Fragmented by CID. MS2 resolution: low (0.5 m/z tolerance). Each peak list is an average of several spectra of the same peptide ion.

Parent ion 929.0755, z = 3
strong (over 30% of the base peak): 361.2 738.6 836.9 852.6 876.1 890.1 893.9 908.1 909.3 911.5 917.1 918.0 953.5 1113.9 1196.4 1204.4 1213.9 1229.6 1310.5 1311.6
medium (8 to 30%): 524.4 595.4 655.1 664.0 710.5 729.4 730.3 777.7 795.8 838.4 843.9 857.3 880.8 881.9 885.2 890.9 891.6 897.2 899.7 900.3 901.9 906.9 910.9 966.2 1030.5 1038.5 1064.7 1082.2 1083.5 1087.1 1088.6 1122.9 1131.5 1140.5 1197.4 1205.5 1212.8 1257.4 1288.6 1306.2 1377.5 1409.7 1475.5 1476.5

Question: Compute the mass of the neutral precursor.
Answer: The calculation (m/z − 1.00728) × 3 returns 2784.205 Da.

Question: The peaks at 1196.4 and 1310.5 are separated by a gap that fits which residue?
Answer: That is a gap of 114.1, so it matches asparagine (N) (residue mass 114.0).

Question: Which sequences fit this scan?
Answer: ISQGQM[Oxidation]HSTQDFVNNEDQDAYSVR
Estimated confidence: 0.99
Also possible: none close

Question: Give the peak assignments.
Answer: y3 361.2, y4 524.4, y5 595.4, y6 710.5, b13-H2O^2 729.4, b13^2 738.6, b14^2 795.8, y7 838.4, b15^2 852.6, y23^3 or y15-H2O^2 891.6, y15^2 900.3, b16-H2O^2 908.1, b16^2 917.1, y8 953.5, b18^2 1038.5, b19-H2O^2 1087.1, b20^2 1131.5, y10 1196.4, y10 isotope 1197.4, b23^2 1306.2, y11 1310.5, y11 isotope 1311.6, y12 1409.7, b13 1475.5, b13 isotope 1476.5

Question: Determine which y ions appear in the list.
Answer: y3, y4, y5, y6, y7, y8, y10, y11, y12 and y15.

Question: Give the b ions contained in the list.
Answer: b13, b14, b15, b16, b18, b20 and b23.

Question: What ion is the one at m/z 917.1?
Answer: m/z 917.1 is labelled b16^2, which refers to the first 16 residues (ISQGQMHSTQDFVNNE), charge 2+.

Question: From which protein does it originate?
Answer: Monopolin complex subunit pcs1 (pcs1, O13684), residues 36 to 59.